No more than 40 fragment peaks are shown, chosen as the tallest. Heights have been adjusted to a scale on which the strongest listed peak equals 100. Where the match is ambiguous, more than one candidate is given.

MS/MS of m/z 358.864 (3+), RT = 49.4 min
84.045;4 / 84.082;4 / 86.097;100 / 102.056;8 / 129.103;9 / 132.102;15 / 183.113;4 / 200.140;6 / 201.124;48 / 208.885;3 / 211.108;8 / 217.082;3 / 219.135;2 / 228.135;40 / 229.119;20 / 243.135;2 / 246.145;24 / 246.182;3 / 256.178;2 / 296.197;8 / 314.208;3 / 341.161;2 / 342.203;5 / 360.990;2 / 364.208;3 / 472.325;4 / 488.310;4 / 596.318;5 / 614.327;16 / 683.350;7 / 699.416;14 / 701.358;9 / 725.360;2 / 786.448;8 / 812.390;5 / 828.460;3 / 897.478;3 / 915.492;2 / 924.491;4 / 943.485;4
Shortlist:
1) RVKDDIESL: almost certain, 98%
PTMs: none
Molecular formula: C45H79N13O17
Explained intensity: 57%
Backbone bonds with an ion: 5 of 8
Protein match: Cytoplasmic dynein 1 heavy chain 1 (DYNC1H1, Q14204)
Position in protein: 611-619
Protein's organism: Homo sapiens
Measured neutral mass: 1073.570 Da
Order taken from the database: R1-V2, K3-D5
Identified fragments: 84.045 imm. E-H2O | 84.082 imm. K-NH3 | 86.097 imm. L/I | 102.056 imm. E | 132.102 y1 | 201.124 y2-H2O | 217.082 int(ES) | 219.135 y2 | 229.119 int(DI) | 243.135 int(IE) | 256.178 b2 | 364.208 b6^2 | 596.318 b5-H2O | 614.327 b5 | 915.492 a8 | 943.485 b8

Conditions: Sample origin: Homo sapiens. Digestion: none; peptides measured without protease treatment. Data acquired on Q Exactive HF.